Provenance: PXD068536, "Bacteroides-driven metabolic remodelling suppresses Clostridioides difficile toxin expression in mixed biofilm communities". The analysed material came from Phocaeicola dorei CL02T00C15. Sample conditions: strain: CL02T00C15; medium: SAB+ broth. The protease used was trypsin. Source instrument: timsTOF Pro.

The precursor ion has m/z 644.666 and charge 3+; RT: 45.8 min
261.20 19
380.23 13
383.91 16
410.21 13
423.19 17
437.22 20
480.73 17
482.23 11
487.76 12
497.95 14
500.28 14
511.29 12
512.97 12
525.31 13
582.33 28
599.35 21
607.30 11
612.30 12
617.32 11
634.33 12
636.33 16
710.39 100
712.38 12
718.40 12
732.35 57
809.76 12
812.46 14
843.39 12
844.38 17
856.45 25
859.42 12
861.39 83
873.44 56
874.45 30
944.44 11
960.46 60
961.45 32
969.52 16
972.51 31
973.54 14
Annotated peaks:
617.32 y5+
732.35 y6+ +N(+0.98)
861.39 y7+ +E
960.46 y8+ +V
480.73 y8++
874.45 y15++
511.29 b5+
582.33 b6+ +A
710.39 b7+ +Q
873.44 b8+ +Y
972.51 b9+ +V
843.39 y7-H2O+
844.38 y7-NH3+
Candidate sequences: {"SPVNLAQYVVEN(+0.98)DNQIK": 0.85, "SPVNLAQYVVENDN(+0.98)QIK": 0.10}
The fragments leave the site open.
Calculated monoisotopic mass: 1930.9636 Da | Share of listed intensity explained: 56% | Bond coverage: 9 of 16 | Order not shown by the fragments: S1-P2, V3-L5, D13-K17